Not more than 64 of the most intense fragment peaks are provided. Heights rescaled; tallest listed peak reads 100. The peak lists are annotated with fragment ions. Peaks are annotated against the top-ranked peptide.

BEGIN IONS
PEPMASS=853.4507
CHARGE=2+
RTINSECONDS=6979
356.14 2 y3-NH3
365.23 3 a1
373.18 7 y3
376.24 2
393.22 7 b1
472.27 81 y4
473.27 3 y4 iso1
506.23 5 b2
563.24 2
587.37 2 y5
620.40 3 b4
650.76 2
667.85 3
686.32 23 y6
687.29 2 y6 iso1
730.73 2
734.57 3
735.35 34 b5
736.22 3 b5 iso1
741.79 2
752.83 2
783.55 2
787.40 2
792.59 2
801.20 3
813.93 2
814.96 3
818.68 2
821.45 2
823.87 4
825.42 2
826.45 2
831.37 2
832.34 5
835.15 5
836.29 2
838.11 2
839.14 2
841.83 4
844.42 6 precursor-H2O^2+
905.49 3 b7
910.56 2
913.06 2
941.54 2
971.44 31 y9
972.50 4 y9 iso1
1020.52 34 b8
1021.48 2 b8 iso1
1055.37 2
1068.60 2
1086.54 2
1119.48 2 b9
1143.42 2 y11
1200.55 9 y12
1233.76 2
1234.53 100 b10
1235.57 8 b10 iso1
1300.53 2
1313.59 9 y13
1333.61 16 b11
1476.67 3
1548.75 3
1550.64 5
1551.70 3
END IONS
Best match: [TMT6plex]-YLGGDGLDVDVPTR
Est. probability: 99%
Modifications: a TMT 6/10/11-plex tag on the N-terminus
Formula: C72[13C]4H121N18[15N]O25
Monoisotopic mass: 1704.8886 Da
Precursor error: -1.0 ppm
Explained intensity: 81%
Species: Homo sapiens
Neutral mass: 1704.887 Da
Order not shown by the fragments: G6-L7, P12-R14

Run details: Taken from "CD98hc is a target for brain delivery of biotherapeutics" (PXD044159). Taxon: Homo sapiens. The protease used was trypsin. Fragment spectra were generated by CID and measured on Orbitrap Fusion. Expect fragment mass errors of up to 0.5 m/z.